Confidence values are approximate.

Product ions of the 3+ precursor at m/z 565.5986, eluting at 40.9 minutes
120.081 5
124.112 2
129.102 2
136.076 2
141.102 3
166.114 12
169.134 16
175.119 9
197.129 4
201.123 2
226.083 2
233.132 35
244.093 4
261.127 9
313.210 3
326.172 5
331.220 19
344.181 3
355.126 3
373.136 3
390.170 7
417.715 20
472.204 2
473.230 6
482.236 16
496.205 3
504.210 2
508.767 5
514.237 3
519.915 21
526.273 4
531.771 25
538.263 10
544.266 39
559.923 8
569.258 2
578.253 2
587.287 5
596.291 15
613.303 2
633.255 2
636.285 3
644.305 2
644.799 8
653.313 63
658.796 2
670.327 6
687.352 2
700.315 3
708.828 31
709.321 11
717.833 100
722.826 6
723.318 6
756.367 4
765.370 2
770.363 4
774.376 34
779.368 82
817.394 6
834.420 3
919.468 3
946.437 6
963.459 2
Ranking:
#1 M(+15.99)LENEVEFGSPDRR, 99%
Mods: oxidation on M1 | Formula: C70H111N21O26S | Calculated mass: 1693.7730 Da | Precursor error: +0.6 ppm | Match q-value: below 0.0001 | Precursor neutral mass: 1693.774 Da | Stretches of unproven order: G9-D12
Ion assignments:
y12^2: 717.833
y11^2: 653.313
p-CH4SO^3: 544.266
a2: 233.132
y13^2: 774.376
y12-H2O^2: 708.828
y9^2: 531.771
y7^2: 417.715
y2: 331.220
y8^2: 482.236
y10^2: 596.291
y2^2: 166.114
y12-NH3^2: 709.321
b2: 261.127
y1: 175.119
y11-NH3^2: 644.799
p-NH3^3: 559.923
b3: 390.170
y6-NH3: 670.327
y7-NH3: 817.394
y8-NH3: 946.437
y8-H2O^2: 473.230
F immonium: 120.081
y10-H2O^2: 587.287
b3-CH4SO: 326.172
b2-CH4SO: 197.129
y4-NH3: 526.273
int(EN): 244.093
y6^2: 344.181
y7: 834.420
int(ENE): 373.136
y2-H2O: 313.210
int(ENE-H2O): 355.126
y6: 687.352
int(EN-H2O): 226.083
y13-H2O^2: 765.370
int(ENEV): 472.204
y8: 963.459
b4: 504.210
b5: 633.255
y5-NH3: 613.303
y11-H2O^2: 644.305
b5-CH4SO: 569.258

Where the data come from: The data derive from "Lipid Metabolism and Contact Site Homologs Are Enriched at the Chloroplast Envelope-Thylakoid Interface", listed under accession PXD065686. The sample was prepared from Lathyrus oleraceus. Recorded for this sample: material: chloroplast membrane fraction; extract: sucrose gradient membrane fraction, in-gel tryptic digest. Enzymatic digestion was performed using trypsin. Acquisition was done on Orbitrap Eclipse.